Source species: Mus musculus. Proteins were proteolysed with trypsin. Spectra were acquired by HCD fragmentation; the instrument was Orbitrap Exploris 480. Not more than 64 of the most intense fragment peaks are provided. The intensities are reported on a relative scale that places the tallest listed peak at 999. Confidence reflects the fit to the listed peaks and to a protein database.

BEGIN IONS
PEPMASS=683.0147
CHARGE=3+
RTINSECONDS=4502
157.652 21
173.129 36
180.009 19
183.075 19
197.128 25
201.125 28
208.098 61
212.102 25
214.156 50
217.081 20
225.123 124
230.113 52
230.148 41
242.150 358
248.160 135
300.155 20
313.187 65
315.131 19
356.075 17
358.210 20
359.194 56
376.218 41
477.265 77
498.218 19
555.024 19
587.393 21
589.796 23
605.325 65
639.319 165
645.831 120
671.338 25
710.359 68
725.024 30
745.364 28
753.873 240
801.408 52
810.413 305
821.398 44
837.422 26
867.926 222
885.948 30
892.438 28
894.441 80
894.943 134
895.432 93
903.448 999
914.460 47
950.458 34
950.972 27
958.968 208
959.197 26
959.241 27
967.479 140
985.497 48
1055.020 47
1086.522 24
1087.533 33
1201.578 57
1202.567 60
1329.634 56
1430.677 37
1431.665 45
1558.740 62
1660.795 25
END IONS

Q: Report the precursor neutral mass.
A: 2046.022 Da, from (m/z − 1.00728) × 3.

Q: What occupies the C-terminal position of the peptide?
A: Lysine (K)

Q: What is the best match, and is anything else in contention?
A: LQADLSELREASEQTQTK
Estimated probability: 0.99

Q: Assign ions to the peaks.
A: {"y2+": 248.160, "y3+": 376.218, "y4+": 477.265, "y5+": 605.325, "y7+": 821.398, "y8+": 892.438, "y11++": 645.831, "y12++": 710.359, "y13++": 753.873, "y14++": 810.413, "y15++": 867.926, "y16++": 903.448, "y17++": 967.479, "b2+": 242.150, "b3+": 313.187, "b17++": 950.972, "y2-H2O+": 230.148, "y3-H2O+": 358.210, "y3-NH3+": 359.194, "y13-NH3++": 745.364, "y14-H2O++": 801.408, "y16-H2O++": 894.441, "y16-NH3++": 894.943, "y17-NH3++": 958.968, "b2-NH3+": 225.123, "a2+": 214.156, "LS-CO internal": 173.129, "LS internal": 201.125, "QT-H2O internal": 212.102, "SE internal": 217.081, "QT internal": 230.113, "ADL internal": 300.155, "QAD internal": 315.131}

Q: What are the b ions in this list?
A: b2, b3 and b17.

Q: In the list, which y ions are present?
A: y2, y3, y4, y5, y7, y8, y11, y12, y13, y14, y15, y16 and y17.

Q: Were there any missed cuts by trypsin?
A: Missed cleavages: 1; C-terminal to R9.

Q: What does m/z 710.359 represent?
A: The m/z 710.359 peak is y12++, meaning the last 12 residues (ELREASEQTQTK), charge 2+.